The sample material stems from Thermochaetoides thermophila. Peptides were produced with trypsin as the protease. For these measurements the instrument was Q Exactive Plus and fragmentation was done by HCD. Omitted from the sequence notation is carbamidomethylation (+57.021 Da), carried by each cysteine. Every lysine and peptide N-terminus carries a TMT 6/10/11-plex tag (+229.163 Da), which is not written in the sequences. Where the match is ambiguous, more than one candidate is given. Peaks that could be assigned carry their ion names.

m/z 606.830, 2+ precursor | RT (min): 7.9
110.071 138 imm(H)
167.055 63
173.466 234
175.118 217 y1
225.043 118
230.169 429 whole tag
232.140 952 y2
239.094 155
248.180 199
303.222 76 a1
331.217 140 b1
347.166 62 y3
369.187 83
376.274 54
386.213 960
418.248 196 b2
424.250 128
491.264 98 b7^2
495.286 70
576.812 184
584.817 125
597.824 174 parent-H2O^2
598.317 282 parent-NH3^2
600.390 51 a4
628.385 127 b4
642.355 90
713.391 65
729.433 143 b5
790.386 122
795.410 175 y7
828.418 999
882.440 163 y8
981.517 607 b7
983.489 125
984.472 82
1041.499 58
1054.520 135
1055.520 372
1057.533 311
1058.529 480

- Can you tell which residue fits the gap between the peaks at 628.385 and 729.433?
  Delta = 101.048; match: threonine (T) (residue mass 101.048).

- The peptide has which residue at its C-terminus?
  R, arginine.

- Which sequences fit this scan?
  1. TSPLTHDGR (prob. 99%)

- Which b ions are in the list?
  b1, b2, b4, b5 and b7.

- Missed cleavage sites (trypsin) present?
  There are none.